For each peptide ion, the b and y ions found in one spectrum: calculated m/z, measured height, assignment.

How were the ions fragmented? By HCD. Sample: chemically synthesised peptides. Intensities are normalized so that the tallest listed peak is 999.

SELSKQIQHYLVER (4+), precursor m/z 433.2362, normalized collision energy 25
175.119 50 y1
217.082 200 b2
304.162 30 y2
403.230 90 y3
408.722 50 y6^2+
438.582 60 y10^3+
467.593 260 y11^3+
505.288 999 y12^3+
516.314 120 y4
526.280 110 b9^2+
529.293 70 y8^2+
548.302 100 y13^3+
593.322 80 y9^2+
607.812 10 b10^2+
657.370 80 y10^2+
679.377 80 y5
700.886 120 y11^2+
778.409 20 b13^2+
816.436 30 y6

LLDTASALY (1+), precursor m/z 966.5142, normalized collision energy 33
182.081 70 y1
227.175 506 b2
295.165 394 y2
342.202 872 b3
443.250 408 b4
514.287 520 b5
601.319 422 b6
672.356 999 b7
785.440 127 b8

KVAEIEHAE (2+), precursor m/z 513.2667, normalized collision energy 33
148.060 100 y1
219.098 180 y2
228.171 140 b2
299.208 40 b3
356.156 659 y3
404.222 460 b7^2+
439.740 120 b8^2+
485.199 220 y4
541.334 60 b5
598.283 180 y5
670.377 320 b6
727.326 160 y6
798.363 999 y7
807.436 120 b7
897.431 460 y8

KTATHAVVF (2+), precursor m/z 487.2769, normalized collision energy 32
166.086 430 y1
230.150 20 b2
265.155 370 y2
270.150 450 b5^2+
301.187 20 b3
305.669 999 b6^2+
355.203 749 b7^2+
402.235 30 b4
404.737 150 b8^2+
539.294 230 b5
572.319 20 y5
610.331 529 b6
673.367 20 y6
709.399 549 b7
744.404 10 y7
808.468 110 b8
845.452 30 y8

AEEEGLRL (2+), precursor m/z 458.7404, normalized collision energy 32
132.102 30 y1
201.087 470 b2
288.203 160 y2
330.130 40 b3
401.287 50 y3
458.309 569 y4
587.351 460 y5
716.394 999 y6
845.436 80 y7

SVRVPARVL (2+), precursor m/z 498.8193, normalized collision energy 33
132.102 70 y1
187.108 90 b2
231.170 40 y2
270.169 20 b5^2+
278.184 10 y5^2+
343.209 110 b3
383.738 290 b7^2+
405.769 30 y7^2+
433.272 40 b8^2+
442.277 999 b4
455.303 10 y8^2+
458.309 10 y4
555.361 360 y5
610.367 60 b6
654.430 240 y6

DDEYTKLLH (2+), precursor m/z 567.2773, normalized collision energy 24
156.077 999 y1
231.061 290 b2
269.161 120 y2
360.104 460 b3
382.245 130 y3
387.729 120 y6^2+
452.250 500 y7^2+
509.764 360 y8^2+
510.340 130 y4
523.167 90 b4
611.388 390 y5
624.215 80 b5
752.310 20 b6
774.451 310 y6
865.394 130 b7
903.493 100 y7
978.478 320 b8

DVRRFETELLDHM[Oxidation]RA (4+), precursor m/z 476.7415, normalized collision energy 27
265.629 523 y4^2+
323.142 95 y5^2+
393.191 238 y3
402.212 48 b6^2+
436.226 48 y7^2+
452.735 48 b7^2+
504.592 190 b12^3+
517.257 666 b8^2+
530.250 190 y4
551.271 95 y9^2+
573.799 856 b9^2+
630.341 380 b10^2+
645.277 190 y5
687.854 999 b11^2+

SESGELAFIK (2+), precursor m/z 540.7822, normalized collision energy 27
147.113 80 y1
217.082 589 b2
260.197 50 y2
304.114 80 b3
407.265 70 y3
432.745 30 y8^2+
478.302 90 y4
490.178 20 b5
591.386 140 y5
720.429 70 y6
777.451 240 y7
821.368 10 b8
864.483 999 y8

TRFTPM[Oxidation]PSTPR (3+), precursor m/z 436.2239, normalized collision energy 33
175.119 280 y1
253.640 20 b4^2+
258.156 20 b2
272.172 70 y2
279.156 130 y5^2+
302.166 150 b5^2+
373.219 70 y3
375.684 20 b6^2+
405.224 90 b3
460.251 160 y4
506.272 699 b4
557.304 999 y5
704.340 70 y6
750.360 50 b6
902.440 20 y8